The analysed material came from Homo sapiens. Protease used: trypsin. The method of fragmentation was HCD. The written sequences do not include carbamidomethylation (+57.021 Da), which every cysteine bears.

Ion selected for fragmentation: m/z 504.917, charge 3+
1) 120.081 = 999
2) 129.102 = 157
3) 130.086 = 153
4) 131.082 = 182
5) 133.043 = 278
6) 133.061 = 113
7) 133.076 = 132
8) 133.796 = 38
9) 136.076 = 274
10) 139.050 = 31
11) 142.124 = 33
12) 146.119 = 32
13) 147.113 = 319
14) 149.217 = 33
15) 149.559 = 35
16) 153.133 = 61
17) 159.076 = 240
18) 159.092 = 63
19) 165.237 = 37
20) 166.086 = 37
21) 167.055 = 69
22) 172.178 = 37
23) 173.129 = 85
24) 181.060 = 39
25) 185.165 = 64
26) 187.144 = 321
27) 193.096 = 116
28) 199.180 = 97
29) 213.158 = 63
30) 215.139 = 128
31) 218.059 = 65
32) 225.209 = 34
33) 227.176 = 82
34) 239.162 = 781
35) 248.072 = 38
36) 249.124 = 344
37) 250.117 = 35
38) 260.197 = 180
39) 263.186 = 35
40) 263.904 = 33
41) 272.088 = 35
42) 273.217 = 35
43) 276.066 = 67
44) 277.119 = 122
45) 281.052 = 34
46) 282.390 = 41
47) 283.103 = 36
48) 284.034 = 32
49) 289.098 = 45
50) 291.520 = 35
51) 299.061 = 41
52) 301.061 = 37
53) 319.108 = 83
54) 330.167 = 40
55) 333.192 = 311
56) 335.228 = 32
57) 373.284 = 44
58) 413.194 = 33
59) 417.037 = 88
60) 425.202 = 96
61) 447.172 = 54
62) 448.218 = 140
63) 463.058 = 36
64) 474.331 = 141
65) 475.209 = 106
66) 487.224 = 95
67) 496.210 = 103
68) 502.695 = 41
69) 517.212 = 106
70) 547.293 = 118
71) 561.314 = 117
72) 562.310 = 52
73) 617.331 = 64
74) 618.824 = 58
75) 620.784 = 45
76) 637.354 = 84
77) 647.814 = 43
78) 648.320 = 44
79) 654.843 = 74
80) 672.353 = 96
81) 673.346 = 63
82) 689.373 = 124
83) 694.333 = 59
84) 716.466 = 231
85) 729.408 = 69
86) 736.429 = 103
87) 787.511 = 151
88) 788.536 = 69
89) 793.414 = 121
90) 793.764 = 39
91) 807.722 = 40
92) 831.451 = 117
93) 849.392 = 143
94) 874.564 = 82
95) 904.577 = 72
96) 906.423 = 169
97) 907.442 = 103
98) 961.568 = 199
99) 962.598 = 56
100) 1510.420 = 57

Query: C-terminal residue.
Lysine [K].

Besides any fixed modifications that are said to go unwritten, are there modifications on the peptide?
Yes, record a diglycine remnant of ubiquitin on K8.

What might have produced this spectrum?
FEDCSSAK[+114.0429]TILK (high, 99%)

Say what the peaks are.
- immonium F, 120.081
- y1-H2O, 129.102
- y1-NH3, 130.086
- immonium C(cam), 133.043
- y1, 147.113
- y3++, 187.144
- a2, 249.124
- y2, 260.197
- b2, 277.119
- y3, 373.284
- y4, 474.331
- y9++, 561.314
- y10++, 618.824
- y5, 716.466
- y6, 787.511
- y7, 874.564
- y8, 961.568

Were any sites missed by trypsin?
No site was missed.

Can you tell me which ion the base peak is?
The ion at m/z 120.081 is immonium F, corresponding to the immonium ion of phenylalanine.

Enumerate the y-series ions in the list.
y1, y2, y3, y4, y5, y6, y7, y8, y9 and y10.